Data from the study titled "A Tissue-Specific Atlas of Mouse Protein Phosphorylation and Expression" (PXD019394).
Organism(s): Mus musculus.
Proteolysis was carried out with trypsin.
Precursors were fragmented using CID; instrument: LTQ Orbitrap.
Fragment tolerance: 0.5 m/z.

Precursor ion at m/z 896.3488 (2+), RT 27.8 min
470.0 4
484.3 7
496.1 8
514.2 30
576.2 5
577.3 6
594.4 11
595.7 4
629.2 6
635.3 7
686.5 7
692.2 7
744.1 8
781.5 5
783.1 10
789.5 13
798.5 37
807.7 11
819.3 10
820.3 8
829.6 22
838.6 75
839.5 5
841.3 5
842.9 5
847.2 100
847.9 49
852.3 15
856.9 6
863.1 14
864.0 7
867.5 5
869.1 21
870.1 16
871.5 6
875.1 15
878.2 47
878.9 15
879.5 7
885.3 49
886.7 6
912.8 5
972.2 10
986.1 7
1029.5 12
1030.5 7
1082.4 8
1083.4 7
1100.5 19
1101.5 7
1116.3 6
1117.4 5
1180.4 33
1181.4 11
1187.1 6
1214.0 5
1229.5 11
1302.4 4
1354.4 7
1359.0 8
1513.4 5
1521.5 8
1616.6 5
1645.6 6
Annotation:
b5-H3PO4+	514.2
b5-H2O+	594.4
y5+	635.3
b6-NH3+	692.2
b7-NH3+	789.5
y7+	819.3
parent-H3PO4++	847.2
b8-H3PO4+	875.1
b9-H3PO4+	972.2
y10-H3PO4+	1082.4
y10+	1180.4
y10+ 13C	1181.4
y13+	1521.5
Sequences that fit:
1. RNSSS[Phospho]PPS[Phospho]PSSMNQR: 45%
2. RNS[Phospho]SS[Phospho]PPSPSSMNQR: 20%
3. RNSS[Phospho]S[Phospho]PPSPSSMNQR: 10%
4. RNS[Phospho]SSPPS[Phospho]PSSMNQR: 10%
Species: Mus musculus